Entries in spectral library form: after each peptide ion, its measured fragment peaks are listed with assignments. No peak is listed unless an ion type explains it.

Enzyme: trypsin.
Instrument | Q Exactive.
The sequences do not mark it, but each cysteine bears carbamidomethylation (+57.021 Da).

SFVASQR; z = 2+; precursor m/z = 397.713
101.069 : 0.054 <immonium Q>, 112.087 : 0.019 <immonium R-17>, 120.081 : 0.314 <immonium F>, 143.118 : 0.065 <internal VA-28>, 158.092 : 0.053 <y1-17>,
171.113 : 0.038 <internal VA>, 175.119 : 0.198 <y1>, 207.113 : 1.000 <a2>, 216.098 : 0.054 <internal SQ>, 235.108 : 0.169 <b2>,
286.151 : 0.048 <y2-17>, 303.179 : 0.019 <y2>, 373.183 : 0.055 <y3-17>, 390.209 : 0.131 <y3>, 443.235 : 0.022 <y4-18>,
444.222 : 0.038 <y4-17>, 461.247 : 0.435 <y4>, 542.305 : 0.023 <y5-18>, 543.294 : 0.021 <y5-17>, 560.316 : 0.541 <y5>
How sure: 99%

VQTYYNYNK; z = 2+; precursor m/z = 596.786
101.072 : 0.072 <immonium Q>, 129.103 : 0.367 <y1-18>, 130.086 : 0.117 <y1-17>, 136.076 : 1.000 <immonium Y>, 147.113 : 0.136 <y1>,
211.108 : 0.252 <b2-17>, 228.134 : 0.305 <b2>, 244.129 : 0.075 <y2-17>, 261.155 : 0.198 <y2>, 407.191 : 0.086 <y3-17>,
424.218 : 0.176 <y3>, 441.176 : 0.175 <internal YYN>, 521.231 : 0.065 <y4-17>, 538.262 : 0.211 <y4>, 701.320 : 0.297 <y5>
How sure: 99%